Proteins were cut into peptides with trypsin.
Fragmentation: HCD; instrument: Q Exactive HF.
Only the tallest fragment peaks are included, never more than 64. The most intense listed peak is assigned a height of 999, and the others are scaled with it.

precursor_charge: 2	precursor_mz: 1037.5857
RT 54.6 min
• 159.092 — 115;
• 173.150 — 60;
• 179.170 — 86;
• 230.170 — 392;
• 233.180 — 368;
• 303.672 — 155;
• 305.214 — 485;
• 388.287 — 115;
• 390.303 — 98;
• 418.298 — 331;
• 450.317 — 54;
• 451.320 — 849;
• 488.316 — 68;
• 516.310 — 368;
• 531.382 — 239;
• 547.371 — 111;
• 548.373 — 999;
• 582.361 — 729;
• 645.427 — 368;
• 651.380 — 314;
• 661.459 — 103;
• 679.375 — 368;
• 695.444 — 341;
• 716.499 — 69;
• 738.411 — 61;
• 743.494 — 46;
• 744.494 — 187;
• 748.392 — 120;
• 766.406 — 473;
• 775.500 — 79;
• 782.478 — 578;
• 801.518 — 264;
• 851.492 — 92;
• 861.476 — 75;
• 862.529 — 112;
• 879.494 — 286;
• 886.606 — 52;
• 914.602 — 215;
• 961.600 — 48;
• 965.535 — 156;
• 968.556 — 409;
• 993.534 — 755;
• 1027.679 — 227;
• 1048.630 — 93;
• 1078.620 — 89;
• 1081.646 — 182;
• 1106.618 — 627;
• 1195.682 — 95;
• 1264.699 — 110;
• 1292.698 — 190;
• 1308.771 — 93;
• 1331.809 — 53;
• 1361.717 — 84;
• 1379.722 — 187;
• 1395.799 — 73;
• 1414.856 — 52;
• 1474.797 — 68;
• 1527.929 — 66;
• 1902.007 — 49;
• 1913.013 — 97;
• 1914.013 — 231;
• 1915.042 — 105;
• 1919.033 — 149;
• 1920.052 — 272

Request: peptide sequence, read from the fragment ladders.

The neutral mass of the precursor (m/z 1037.5857, 2+) is 2073.157 Da.

y ions read from the C-terminal end; the starting point is water plus a proton (19.018):
y1 451.320: +432.302 = K(+304.21)
y2 582.361: +131.041 = M
y3 695.444: +113.083 = L/I
y4 782.478: +87.034 = S
y5 968.556: +186.078 = W
y6 1081.646: +113.090 = L/I
y7 1195.682: +114.036 = N
y8 1308.771: +113.089 = L/I
y9 1395.799: +87.028 = S
Final y -> MH+: 678.37 = an unresolved gap

b ions: N-terminus first, starting mass one proton (1.007):
b2 516.310: +515.303 = a mass that would fit N + P, after taking off the terminal +304.21
b3 679.375: +163.065 = Y
b4 766.406: +87.031 = S
b5 879.494: +113.088 = L/I
b6 993.534: +114.040 = N
b7 1106.618: +113.084 = L/I
b8 1292.698: +186.080 = W
b9 1379.722: +87.024 = S
Remainder from the last b ion to MH+ minus water: 676.43 = an unresolved gap

What the steps support is (515.303 Da)YSLNLWSLMK[TMTpro]; they leave the rest open. L = Leu or Ile.

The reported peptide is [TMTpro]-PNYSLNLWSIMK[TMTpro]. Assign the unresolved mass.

Gap 515.303 -> [TMTpro]-PN (515.303)
The peptide's calculated mass is 2073.158 Da.

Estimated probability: 99%
Fragment ions: immonium W 159.092, intact tag 305.214, y1 451.320, a2 488.316, b2 516.310, y2 582.361, a3 651.380, b3 679.375, y3 695.444, a4 738.411, b4-H2O 748.392, b4 766.406, y4 782.478, a5 851.492, b5-H2O 861.476, b5 879.494, a6 965.535, y5 968.556, b6 993.534, a7 1078.620, y6 1081.646, b7 1106.618, y7 1195.682, a8 1264.699, b8 1292.698, y8 1308.771, b9-H2O 1361.717, b9 1379.722, y9 1395.799, b10-H2O 1474.797